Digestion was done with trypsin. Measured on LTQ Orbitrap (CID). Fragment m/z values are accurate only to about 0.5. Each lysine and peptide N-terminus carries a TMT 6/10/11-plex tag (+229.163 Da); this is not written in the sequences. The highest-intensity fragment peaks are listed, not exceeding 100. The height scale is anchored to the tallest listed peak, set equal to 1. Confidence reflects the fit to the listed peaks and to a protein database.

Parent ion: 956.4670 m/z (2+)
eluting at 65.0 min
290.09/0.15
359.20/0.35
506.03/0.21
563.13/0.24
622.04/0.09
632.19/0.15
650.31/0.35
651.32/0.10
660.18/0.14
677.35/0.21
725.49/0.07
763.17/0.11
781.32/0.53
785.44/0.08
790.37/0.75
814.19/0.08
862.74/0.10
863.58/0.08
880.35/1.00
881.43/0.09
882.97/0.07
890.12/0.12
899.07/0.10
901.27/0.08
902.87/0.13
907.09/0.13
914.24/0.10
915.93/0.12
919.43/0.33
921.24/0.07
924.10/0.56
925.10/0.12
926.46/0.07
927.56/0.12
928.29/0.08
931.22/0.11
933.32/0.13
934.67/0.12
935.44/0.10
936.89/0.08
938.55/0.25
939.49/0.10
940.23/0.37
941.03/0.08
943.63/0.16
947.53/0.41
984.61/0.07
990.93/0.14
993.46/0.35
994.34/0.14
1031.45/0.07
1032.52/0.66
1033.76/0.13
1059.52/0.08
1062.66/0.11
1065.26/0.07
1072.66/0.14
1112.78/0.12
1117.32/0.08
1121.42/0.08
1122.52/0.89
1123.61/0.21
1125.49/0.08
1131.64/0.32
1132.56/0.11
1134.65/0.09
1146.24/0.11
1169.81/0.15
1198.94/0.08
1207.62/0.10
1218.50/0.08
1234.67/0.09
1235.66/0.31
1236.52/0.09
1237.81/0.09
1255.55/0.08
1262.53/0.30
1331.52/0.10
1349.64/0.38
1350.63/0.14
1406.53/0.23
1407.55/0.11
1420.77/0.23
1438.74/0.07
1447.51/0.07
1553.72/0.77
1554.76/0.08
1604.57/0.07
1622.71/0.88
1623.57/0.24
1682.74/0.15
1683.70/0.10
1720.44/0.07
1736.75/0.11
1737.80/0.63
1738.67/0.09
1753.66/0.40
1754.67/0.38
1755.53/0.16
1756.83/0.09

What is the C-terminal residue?
R, that is, arginine.

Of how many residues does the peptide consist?
Number of residues: 15.

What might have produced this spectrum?
EFGSMVLELNASDDR
Confidence in the match: high

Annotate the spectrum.
290.09 [y2], 359.20 [b1], 563.13 [y5], 650.31 [b4], 651.32 [b4 iso1], 677.35 [y6], 781.32 [b5], 790.37 [y7], 880.35 [b6], 881.43 [b6 iso1], 901.27 [y8-H2O], 919.43 [y8], 947.53 [p-H2O 2+], 993.46 [b7], 994.34 [b7 iso1], 1032.52 [y9], 1122.52 [b8], 1123.61 [b8 iso1], 1131.64 [y10], 1132.56 [y10 iso1], 1207.62 [a9], 1235.66 [b9], 1236.52 [b9 iso1], 1262.53 [y11], 1349.64 [y12], 1350.63 [y12 iso1], 1406.53 [y13], 1407.55 [y13 iso1], 1420.77 [b11], 1553.72 [y14], 1554.76 [y14 iso1], 1622.71 [b13], 1623.57 [b13 iso1], 1737.80 [b14], 1738.67 [b14 iso1]

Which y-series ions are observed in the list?
y2, y5, y6, y7, y8, y9, y10, y11, y12, y13 and y14.

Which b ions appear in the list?
b1, b4, b5, b6, b7, b8, b9, b11, b13 and b14.

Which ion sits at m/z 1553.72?
The ion y14 gives the peak at m/z 1553.72; it corresponds to the last 14 residues (FGSMVLELNASDDR), charge 1+.